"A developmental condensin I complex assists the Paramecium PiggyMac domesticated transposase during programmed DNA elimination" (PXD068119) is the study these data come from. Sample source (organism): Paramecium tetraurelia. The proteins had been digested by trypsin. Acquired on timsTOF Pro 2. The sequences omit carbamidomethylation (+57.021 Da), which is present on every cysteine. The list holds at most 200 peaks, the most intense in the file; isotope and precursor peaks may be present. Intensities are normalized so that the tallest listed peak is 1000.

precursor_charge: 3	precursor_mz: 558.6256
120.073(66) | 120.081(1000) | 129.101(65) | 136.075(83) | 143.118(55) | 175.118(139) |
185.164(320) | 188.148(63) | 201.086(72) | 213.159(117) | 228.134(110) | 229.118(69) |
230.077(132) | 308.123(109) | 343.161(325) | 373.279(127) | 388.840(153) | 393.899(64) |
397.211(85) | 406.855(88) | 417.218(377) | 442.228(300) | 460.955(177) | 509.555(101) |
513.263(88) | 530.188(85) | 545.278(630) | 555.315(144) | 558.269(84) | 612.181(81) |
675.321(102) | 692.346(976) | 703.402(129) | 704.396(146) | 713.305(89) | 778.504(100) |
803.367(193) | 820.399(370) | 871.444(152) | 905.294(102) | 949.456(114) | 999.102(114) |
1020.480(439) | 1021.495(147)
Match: VIDNLVAEQFQNQR 99%
PTMs: none; Formula: C72H116N22O24; Theoretical neutral mass: 1672.8533 Da; Mass error: +1.0 ppm; Precursor neutral mass: 1672.855 Da; Stretches of unproven order: V1-I2, D3-N4, N12-Q13
Annotation: Imm-F at 120.081; y(5) at 692.346; y(4) at 545.278; y(8) at 1020.480; y(3) at 417.218; y(6) at 820.399; int. IDN at 343.161; a(2) at 185.164; b(4) at 442.228; y(6)-NH3 at 803.367; b(5) at 555.315; y(1) at 175.118; int. DN at 230.077; b(2) at 213.159; y(7) at 949.456; int. NL at 228.134; y(5)-NH3 at 675.321; int. AE at 201.086; int. ID at 229.118